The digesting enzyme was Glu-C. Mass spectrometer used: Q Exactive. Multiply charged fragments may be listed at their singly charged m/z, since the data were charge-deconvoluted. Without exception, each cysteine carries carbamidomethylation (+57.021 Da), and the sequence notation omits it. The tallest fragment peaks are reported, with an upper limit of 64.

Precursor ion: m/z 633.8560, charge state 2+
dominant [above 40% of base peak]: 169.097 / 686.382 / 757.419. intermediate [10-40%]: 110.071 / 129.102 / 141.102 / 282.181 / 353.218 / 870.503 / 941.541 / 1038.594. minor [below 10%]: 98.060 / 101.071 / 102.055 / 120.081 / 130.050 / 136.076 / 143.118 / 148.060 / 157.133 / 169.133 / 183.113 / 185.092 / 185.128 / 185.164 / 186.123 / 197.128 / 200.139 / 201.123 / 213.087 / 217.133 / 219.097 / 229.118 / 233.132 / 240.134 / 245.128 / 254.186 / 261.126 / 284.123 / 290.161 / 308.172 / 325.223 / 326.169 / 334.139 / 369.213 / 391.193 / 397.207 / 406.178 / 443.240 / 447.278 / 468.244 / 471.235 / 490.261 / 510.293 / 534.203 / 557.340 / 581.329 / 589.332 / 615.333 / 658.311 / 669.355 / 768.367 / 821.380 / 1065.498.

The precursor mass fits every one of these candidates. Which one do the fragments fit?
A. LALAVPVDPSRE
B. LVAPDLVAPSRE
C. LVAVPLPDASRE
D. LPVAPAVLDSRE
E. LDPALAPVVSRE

(E)
Totals of matched b and y ions: 3 for A, 2 for B, 2 for C, 2 for D and 14 for E.

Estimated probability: 99%
Peak labels: 686.382 y6; 757.419 y7; 169.097 internal-PA; 282.181 internal-PAL; 870.503 y8; 1038.594 y10; 353.218 internal-PALA; 141.102 internal-PA-CO; 941.541 y9; 284.123 internal-DPA; 148.060 y1; 397.207 b4; 169.133 internal-PV-CO; 201.123 a2; 581.329 b6; 229.118 b2; 510.293 b5; 197.128 internal-PV; 391.193 y3; 102.055 Imm-E; 669.355 y6-NH3; 157.133 internal-AL-CO; 369.213 a4; 130.050 y1-H2O; 185.128 internal-AL; 326.169 b3; 185.092 internal-DP-CO; 490.261 y4; 213.087 internal-DP; 589.332 y5